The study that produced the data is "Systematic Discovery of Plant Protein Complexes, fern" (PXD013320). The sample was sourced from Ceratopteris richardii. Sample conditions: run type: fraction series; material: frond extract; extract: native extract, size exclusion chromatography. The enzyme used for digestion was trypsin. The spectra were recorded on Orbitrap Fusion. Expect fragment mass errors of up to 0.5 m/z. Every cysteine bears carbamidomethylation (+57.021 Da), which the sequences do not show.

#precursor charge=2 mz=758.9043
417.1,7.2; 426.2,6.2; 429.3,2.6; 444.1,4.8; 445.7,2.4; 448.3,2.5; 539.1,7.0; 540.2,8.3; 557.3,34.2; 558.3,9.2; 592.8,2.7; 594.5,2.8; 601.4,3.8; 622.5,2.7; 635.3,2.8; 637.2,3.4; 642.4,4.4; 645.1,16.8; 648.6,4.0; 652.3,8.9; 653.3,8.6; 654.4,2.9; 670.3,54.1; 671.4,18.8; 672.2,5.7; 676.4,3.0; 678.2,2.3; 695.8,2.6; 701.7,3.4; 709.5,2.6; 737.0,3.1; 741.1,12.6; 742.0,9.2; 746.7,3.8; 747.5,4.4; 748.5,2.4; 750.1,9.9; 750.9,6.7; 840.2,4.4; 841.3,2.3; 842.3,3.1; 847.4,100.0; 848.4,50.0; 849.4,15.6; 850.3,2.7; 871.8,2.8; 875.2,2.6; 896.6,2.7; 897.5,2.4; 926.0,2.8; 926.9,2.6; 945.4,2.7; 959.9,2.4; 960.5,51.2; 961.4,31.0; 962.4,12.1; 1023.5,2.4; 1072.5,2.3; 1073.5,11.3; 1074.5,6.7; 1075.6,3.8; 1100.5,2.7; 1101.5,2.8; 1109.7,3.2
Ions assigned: y3 at 417.1; y7 at 847.4; y8 at 960.5; y9 at 1073.5; y11^2 at 645.1; b4 at 444.1; b5 at 557.3; b6 at 670.3; b10 at 1100.5; b4-H2O at 426.2; b5-H2O at 539.1; b5-NH3 at 540.2; b6-H2O at 652.3; a10 at 1072.5; parent-H2O^2 at 750.1; b5+i at 558.3; b6+i at 671.4; y7+i at 848.4; y8+i at 961.4; y9+i at 1074.5
Proposed sequence: DLSQILPEGFLER (prob. 99%)
Modifications: none; Molecular formula: C68H109N17O22; Error: +0.5 ppm; Share of listed intensity explained: 71%; Bonds covered: 5 of 12; Neutral mass: 1515.794 Da; Residues whose order the peaks leave open: D1-L2, S3-Q4, P7-F10, L11-R13